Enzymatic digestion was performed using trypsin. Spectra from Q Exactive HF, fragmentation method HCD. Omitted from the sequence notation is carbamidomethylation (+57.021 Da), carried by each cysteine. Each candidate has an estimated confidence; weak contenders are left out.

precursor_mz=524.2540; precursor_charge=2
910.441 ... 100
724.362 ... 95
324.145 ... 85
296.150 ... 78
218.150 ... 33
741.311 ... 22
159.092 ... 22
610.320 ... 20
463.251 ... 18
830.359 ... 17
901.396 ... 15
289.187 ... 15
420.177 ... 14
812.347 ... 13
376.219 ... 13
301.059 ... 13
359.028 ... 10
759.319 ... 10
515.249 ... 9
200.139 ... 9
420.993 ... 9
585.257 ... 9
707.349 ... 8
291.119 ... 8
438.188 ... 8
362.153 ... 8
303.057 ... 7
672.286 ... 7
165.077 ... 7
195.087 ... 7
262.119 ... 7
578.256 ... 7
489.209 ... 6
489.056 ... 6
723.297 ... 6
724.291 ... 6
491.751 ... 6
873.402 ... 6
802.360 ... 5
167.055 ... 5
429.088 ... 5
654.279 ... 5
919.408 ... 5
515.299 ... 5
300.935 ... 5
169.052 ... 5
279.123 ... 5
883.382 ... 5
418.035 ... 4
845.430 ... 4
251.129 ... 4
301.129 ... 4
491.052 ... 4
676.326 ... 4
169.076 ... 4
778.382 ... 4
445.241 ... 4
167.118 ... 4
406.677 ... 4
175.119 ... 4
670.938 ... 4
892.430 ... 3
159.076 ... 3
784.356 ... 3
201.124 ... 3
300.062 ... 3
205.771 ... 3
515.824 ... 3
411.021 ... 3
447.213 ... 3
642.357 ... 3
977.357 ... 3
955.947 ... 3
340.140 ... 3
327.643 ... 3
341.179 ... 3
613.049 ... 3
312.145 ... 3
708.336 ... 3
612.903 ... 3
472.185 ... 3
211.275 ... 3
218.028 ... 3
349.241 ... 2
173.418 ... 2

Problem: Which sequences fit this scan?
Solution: HWNFSSAAK
Conf.: 99%

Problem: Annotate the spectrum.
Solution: internal-SA (159.076), W immonium (159.092), y2-H2O (200.139), y2-NH3 (201.124), y2 (218.150), internal-NF (262.119), y3 (289.187), a2 (296.150), internal-WN (301.129), b2 (324.145), b5-H2O(2+) (327.643), y4 (376.219), b7-H2O(2+) (406.677), b3-H2O (420.177), b3 (438.188), y5-H2O (445.241), y8-NH3(2+) (447.213), y5 (463.251), precursor-H2O(2+) (515.249), b4 (585.257), y6 (610.320), b5-H2O (654.279), b5 (672.286), y7 (724.362), b6-H2O (741.311), b6 (759.319), a7 (802.360), b7-H2O (812.347), b7 (830.359), a8 (873.402), b8-H2O (883.382), y8-H2O (892.430), b8 (901.396), y8 (910.441)